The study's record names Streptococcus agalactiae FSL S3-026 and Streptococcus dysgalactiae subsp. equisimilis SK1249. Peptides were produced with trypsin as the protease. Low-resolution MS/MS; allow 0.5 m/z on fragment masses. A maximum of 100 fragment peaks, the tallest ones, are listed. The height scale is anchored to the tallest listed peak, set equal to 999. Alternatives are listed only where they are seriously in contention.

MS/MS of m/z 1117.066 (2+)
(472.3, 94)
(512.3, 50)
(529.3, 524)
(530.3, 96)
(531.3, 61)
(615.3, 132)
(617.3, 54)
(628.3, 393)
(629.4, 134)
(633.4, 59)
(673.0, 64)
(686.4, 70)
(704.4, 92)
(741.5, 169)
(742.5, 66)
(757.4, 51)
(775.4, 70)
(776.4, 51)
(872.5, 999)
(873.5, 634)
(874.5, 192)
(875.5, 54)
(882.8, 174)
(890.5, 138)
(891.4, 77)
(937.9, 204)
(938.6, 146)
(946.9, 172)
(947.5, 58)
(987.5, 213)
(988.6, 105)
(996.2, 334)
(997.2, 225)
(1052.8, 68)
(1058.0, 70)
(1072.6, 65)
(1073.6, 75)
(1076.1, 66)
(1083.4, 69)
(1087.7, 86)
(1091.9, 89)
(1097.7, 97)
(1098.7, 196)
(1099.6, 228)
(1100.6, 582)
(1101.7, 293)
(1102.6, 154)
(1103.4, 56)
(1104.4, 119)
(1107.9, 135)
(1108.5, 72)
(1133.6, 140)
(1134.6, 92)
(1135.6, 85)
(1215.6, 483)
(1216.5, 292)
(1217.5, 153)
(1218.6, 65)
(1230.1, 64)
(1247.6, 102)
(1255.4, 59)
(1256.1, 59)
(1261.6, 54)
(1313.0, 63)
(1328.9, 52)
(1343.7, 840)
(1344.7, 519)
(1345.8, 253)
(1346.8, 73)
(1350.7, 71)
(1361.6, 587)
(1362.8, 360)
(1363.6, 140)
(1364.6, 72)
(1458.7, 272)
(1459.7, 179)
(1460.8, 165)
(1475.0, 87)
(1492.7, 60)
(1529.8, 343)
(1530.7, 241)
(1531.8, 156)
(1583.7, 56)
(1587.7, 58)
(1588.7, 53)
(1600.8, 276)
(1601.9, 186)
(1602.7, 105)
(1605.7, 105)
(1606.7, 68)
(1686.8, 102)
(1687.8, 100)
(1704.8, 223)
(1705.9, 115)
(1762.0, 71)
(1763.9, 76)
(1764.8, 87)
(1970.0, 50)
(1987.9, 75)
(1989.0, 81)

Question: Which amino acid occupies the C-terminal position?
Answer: Arginine, R.

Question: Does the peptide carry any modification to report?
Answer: The answer is no.

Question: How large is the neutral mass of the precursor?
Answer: Using (m/z − 1.00728) × 2, the mass is 2232.117 Da.

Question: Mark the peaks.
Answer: 472.3 y(4); 529.3 y(5); 628.3 y(6); 741.5 y(7); 872.5 y(8); 987.5 y(9); 1100.6 y(10); 1215.6 y(11); 1343.7 y(12); 1458.7 y(13); 1529.8 y(14); 1600.8 y(15); 1763.9 y(16); 996.2 y(18)^2+; 1052.8 y(19)^2+; 633.4 b(5); 704.4 b(6); 775.4 b(7); 890.5 b(8); 1133.6 b(10); 1361.6 b(12); 1492.7 b(13); 1605.7 b(14); 1704.8 b(15); 1762.0 b(16); 1987.9 b(18); 512.3 y(5)-NH3; 1583.7 y(15)-NH3; 615.3 b(5)-H2O; 686.4 b(6)-H2O; 757.4 b(7)-H2O; 1587.7 b(14)-H2O; 1686.8 b(15)-H2O; 1970.0 b(18)-H2O; 530.3 y(5) isotope; 629.4 y(6) isotope; 742.5 y(7) isotope; 873.5 y(8) isotope; 891.4 b(8) isotope; 988.6 y(9) isotope; 1101.7 y(10) isotope; 1134.6 b(10) isotope; 1216.5 y(11) isotope; 1344.7 y(12) isotope; 1362.8 b(12) isotope; 1459.7 y(13) isotope; 1530.7 y(14) isotope; 1588.7 b(14)-H2O isotope; 1601.9 y(15) isotope; 1606.7 b(14) isotope; 1705.9 b(15) isotope; 1764.8 y(16) isotope; 1989.0 b(18) isotope

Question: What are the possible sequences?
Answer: EIVQYAADKDIDMIVGPEAR (prob. 0.99)

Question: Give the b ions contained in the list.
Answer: b5, b6, b7, b8, b10, b12, b13, b14, b15, b16 and b18.

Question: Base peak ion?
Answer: The identity of the m/z 872.5 peak is y(8): the last 8 residues (MIVGPEAR), charge 1+.